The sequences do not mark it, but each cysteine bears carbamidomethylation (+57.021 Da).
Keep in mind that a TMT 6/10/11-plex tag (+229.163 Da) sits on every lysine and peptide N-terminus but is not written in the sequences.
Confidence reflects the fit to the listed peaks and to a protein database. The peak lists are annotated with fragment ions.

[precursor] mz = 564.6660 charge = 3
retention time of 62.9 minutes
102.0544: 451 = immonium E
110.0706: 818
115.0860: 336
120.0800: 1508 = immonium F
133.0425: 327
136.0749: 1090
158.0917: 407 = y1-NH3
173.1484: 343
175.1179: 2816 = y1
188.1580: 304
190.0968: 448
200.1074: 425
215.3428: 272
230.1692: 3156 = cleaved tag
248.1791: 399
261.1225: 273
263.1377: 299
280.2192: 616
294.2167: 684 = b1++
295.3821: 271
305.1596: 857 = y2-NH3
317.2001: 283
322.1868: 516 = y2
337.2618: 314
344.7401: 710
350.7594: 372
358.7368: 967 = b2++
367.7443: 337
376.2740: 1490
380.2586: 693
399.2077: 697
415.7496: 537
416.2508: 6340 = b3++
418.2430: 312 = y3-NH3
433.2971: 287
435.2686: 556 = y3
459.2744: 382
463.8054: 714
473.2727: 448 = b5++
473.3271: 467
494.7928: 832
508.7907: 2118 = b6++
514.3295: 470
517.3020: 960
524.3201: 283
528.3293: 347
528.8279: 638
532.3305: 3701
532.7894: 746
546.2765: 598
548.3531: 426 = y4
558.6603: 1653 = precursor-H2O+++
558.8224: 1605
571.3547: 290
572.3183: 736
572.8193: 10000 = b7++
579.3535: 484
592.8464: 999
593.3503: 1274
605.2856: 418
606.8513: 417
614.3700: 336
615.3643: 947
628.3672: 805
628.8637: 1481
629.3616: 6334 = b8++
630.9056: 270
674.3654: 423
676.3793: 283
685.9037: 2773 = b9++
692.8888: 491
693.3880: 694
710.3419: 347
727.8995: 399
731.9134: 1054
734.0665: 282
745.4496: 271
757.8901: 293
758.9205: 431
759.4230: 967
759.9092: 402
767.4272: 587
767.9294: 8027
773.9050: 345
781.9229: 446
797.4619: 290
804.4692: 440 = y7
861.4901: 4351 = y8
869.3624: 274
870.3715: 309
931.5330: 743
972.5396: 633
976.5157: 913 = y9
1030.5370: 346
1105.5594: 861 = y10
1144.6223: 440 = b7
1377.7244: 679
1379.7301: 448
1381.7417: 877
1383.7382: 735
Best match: KEDGGAQLLFR
Confidence in the match: confident
Other contenders: n/a
Matched intensity: 48%
Bonds covered: 10 of 10
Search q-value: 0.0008
Species: Felis catus
Measured neutral mass: 1690.976 Da

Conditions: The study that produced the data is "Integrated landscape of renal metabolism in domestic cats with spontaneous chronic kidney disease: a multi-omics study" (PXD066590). The sample was taken from Felis catus. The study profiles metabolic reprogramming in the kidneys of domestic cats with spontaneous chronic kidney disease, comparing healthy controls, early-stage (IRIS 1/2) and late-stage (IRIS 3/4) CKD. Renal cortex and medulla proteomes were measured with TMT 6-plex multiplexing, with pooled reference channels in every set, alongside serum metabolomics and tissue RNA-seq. Recorded for this sample: material: kidney cortex. The sample was digested using trypsin. Tandem mass spectra were obtained on Orbitrap Fusion Lumos.